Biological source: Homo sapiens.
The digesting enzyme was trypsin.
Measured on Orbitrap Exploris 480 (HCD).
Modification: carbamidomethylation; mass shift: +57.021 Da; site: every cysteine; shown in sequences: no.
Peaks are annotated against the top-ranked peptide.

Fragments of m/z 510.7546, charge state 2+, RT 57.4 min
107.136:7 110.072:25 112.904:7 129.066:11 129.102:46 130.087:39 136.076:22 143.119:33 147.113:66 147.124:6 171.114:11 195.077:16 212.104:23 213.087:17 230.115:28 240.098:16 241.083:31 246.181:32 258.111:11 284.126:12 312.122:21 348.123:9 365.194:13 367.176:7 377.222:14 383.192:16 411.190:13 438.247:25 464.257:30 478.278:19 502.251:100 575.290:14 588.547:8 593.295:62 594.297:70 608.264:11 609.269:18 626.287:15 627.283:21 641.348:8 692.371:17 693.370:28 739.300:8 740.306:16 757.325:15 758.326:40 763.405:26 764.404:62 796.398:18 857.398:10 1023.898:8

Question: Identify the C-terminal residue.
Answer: Lysine [K].

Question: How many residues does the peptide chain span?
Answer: It has 9 residues.

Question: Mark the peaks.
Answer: {"147.113": "y1 +K", "246.181": "y2 +V", "377.222": "y3 +M", "464.257": "y4 +S", "593.295": "y5 +E", "692.371": "y6 +V", "763.405": "y7 +A", "258.111": "b2 +QE", "129.102": "y1-H2O", "130.087": "y1-NH3", "575.290": "y5-H2O", "240.098": "b2-H2O", "241.083": "b2-NH3", "312.122": "b3-NH3", "411.190": "b4-NH3", "626.287": "b6-H2O", "757.325": "b7-H2O", "230.115": "a2", "502.251": "precursor-NH3 2+", "143.119": "AV-CO internal", "171.114": "AV internal", "348.123": "ESM internal"}

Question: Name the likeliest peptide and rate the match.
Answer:
- QEAVESMVK | 99%

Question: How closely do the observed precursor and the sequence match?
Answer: We calculate m/z 510.7551, so the error is -1.1 ppm.

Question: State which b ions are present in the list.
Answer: b2.

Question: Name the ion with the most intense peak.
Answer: For m/z 502.251, the assignment is precursor-NH3 2+: the whole peptide after loss of ammonia.

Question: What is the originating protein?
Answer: Protein FAM136A (FAM136A, Q96C01), residues 10 to 18.